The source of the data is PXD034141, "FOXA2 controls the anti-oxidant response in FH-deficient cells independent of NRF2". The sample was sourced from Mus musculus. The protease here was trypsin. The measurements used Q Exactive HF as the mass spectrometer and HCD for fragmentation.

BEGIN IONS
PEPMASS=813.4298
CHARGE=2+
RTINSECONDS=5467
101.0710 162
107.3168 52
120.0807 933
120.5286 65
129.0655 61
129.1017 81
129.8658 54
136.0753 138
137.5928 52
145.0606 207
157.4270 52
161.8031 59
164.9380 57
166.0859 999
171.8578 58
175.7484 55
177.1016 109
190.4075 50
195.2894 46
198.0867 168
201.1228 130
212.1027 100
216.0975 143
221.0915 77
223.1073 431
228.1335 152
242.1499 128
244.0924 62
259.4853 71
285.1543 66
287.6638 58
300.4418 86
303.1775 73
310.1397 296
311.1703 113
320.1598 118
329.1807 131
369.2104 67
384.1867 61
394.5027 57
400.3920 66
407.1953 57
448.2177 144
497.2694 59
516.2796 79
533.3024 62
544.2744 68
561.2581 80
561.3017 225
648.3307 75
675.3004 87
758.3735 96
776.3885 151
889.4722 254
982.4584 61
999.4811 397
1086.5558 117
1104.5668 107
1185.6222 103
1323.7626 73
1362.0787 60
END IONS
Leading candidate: YGVQLSQIQSVISGF
Reliability: 0.99
Lower-ranked matches: none found
PTMs: none
Theoretical neutral mass: 1624.8461 Da
Error: -0.6 ppm
Matched intensity: 68%
Bond coverage: 11 of 14
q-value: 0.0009
Species: Mus musculus
Neutral mass: 1624.845 Da
Peptide ends: one end was not made by the enzyme
Order taken from the database: Y1-G2, Q9-S10, V11-I12
Assignments: 166.0859 [y1], 223.1073 [y2], 310.1397 [y3], 221.0915 [b2], 320.1598 [b3], 448.2177 [b4], 561.3017 [b5], 648.3307 [b6], 776.3885 [b7], 889.4722 [b8], 1104.5668 [b10], 544.2744 [b5-NH3], 1086.5558 [b10-H2O], 1185.6222 [b11-H2O], 145.0606 [int SG], 198.0867 [int SQ-H2O], 201.1228 [int LS], 216.0975 [int SQ], 228.1335 [int VQ], 242.1499 [int QL], 285.1543 [int GVQ], 311.1703 [int QLS-H2O], 329.1807 [int QLS], 101.0710 [imm Q], 120.0807 [imm F], 136.0753 [imm Y]